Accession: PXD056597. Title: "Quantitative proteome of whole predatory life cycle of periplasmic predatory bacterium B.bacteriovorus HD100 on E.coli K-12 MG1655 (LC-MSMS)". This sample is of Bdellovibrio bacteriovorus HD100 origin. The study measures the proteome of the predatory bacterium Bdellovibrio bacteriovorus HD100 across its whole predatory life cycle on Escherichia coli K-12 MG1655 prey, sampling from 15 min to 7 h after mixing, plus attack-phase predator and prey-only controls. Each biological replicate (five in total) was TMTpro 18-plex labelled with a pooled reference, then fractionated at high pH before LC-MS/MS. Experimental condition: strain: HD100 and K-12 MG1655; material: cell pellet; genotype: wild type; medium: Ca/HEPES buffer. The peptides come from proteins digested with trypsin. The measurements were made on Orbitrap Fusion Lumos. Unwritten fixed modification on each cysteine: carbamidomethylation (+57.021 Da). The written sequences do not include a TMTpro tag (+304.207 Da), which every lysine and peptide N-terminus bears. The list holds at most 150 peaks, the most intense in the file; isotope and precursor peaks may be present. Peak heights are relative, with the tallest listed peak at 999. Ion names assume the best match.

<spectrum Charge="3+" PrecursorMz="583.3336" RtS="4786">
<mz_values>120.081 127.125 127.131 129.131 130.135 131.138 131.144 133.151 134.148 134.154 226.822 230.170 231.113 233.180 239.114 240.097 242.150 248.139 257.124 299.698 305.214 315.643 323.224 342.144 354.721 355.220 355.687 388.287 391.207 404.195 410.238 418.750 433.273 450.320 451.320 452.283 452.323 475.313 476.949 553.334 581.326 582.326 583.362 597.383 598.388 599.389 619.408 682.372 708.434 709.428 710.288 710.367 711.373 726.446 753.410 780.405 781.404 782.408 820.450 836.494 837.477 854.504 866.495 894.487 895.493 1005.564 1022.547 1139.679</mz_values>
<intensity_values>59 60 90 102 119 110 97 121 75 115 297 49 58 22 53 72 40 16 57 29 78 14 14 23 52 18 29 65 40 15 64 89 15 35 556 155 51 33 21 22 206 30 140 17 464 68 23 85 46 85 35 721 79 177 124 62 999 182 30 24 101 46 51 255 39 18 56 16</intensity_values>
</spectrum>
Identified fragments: 451.320 -> y1, 598.388 -> y2, 299.698 -> y2²⁺, 726.446 -> y3, 854.504 -> y4, 452.283 -> b1, 581.326 -> b2, 710.367 -> b3, 781.404 -> b4, 894.487 -> b5, 1022.547 -> b6, 708.434 -> y3-H2O, 836.494 -> y4-H2O, 837.477 -> y4-NH3, 553.334 -> a2, 682.372 -> a3, 753.410 -> a4, 866.495 -> a5, 242.150 -> IQ internal, 257.124 -> QQ internal, 404.195 -> QQF internal, 120.081 -> F immonium, 305.214 -> whole tag, 127.125 -> reporter, 127.131 -> reporter, 129.131 -> reporter, 130.135 -> reporter, 131.138 -> reporter, 131.144 -> reporter, 133.151 -> reporter, 134.148 -> reporter, 134.154 -> reporter, 452.323 -> y1 M+1, 582.326 -> b2 M+1, 599.389 -> y2 M+1, 711.373 -> b3 M+1, 782.408 -> b4 M+1, 895.493 -> b5 M+1
Potential peptides:
#1 FEEAIQQFK - 0.99
Elemental formula: C69[13C]14H128N14[15N]4O22; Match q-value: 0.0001; Source protein: Uncharacterized protein (Bd0075, Q6MRK3); Position in protein: 813-821; Species: Bdellovibrio bacteriovorus; Neutral mass: 1746.979 Da; Order not fixed by the main ion series: none